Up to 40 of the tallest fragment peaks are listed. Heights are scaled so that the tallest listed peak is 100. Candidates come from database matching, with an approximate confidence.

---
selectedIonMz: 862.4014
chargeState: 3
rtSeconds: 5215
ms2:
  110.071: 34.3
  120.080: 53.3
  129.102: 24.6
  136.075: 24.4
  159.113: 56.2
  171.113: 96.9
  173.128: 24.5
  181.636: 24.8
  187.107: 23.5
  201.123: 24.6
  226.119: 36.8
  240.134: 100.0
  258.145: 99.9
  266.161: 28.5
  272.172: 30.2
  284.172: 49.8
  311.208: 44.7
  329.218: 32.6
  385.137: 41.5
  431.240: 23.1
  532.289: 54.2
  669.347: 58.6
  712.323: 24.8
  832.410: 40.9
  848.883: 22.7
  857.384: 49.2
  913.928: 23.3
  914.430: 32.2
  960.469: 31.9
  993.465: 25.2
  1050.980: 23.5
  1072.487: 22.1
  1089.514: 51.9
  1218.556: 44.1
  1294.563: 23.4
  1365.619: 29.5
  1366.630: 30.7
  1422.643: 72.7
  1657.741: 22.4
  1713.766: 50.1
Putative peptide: LGSVEDASIGSFGFEEQYHTFHK [99%]
Mods: none
Molecular formula: C117H165N29O38
Matched intensity: 78%
Backbone bonds with an ion: 14 of 22
Order not fixed by the main ion series: L1-G2, V4-S8, G10-F12, H22-K23
Peak assignments: Imm-H at 110.071, Imm-F at 120.080, y1-H2O at 129.102, Imm-Y at 136.075, internal SV-CO at 159.113, b2 at 171.113, internal SI-CO at 173.128, internal SV at 187.107, internal SI at 201.123, b3-H2O at 240.134, b3 at 258.145, y2-H2O at 266.161, y2 at 284.172, y3 at 431.240, y4 at 532.289, y5 at 669.347, y6 at 832.410, y14++ at 857.384, y15++ at 913.928, y15++ isotope at 914.430, y7 at 960.469, y8-NH3 at 1072.487, y8 at 1089.514, y9 at 1218.556, y10 at 1365.619, y10 isotope at 1366.630, y11 at 1422.643, y14 at 1713.766

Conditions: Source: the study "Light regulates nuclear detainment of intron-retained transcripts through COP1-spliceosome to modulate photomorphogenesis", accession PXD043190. The sample comes from Arabidopsis thaliana. Conditions of this sample: genotype: DCS3 overexpression (HA tag); treatment: immunoprecipitation bait DCS3 (HA tag). Digestion of the proteins employed trypsin. Instrument: Orbitrap Fusion (fragmentation by HCD).